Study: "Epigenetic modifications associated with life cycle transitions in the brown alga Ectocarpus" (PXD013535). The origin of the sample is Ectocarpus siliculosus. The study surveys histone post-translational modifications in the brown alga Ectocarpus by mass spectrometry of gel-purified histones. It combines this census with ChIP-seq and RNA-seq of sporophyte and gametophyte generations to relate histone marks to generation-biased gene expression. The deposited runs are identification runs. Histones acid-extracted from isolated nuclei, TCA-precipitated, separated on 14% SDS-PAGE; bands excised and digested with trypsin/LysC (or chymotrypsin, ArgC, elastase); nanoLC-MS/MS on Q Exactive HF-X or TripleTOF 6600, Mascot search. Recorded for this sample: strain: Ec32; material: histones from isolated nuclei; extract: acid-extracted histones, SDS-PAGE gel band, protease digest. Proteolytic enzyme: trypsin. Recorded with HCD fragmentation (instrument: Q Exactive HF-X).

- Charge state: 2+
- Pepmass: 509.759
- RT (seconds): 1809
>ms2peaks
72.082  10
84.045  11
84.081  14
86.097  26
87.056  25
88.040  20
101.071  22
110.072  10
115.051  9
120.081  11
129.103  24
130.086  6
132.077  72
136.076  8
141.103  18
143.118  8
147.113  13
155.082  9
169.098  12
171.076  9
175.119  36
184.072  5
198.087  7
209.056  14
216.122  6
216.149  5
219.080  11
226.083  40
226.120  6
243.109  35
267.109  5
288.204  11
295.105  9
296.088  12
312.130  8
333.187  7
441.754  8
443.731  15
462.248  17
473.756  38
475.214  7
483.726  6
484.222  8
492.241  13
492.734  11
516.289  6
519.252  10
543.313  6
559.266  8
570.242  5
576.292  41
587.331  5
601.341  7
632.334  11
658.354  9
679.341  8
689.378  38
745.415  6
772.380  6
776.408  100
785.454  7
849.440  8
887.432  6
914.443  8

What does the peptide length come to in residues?
8 residues long.

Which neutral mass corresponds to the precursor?
1017.503 Da, found by subtracting 1.00728 from the m/z and multiplying the difference by 2.

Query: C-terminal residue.
R (arginine).

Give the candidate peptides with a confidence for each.
1) NQSLNC[Propionamide]LR | 0.90

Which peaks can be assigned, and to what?
y1 +R (175.119); y2 +L (288.204); y3 +C[Propionamide] (462.248); y4 +N (576.292); y5 +L (689.378); y6 +S (776.408); b2 +NQ (243.109); y4-NH3 (559.266); y7-NH3 (887.432); y7-H2O 2+ (443.731); b2-NH3 (226.083); b3-H2O (312.130); a1 (87.056); imm Q-NH3 (84.045); imm L/I (86.097); imm Q (101.071)

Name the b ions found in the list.
b2.

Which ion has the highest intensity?
The peak at m/z 776.408 is y6: the last 6 residues (SLNCLR), charge 1+.

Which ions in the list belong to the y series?
y1, y2, y3, y4, y5 and y6.

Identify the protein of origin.
Uncharacterized protein (Esi_0279_0008, D7FUT2), residues 63 to 70.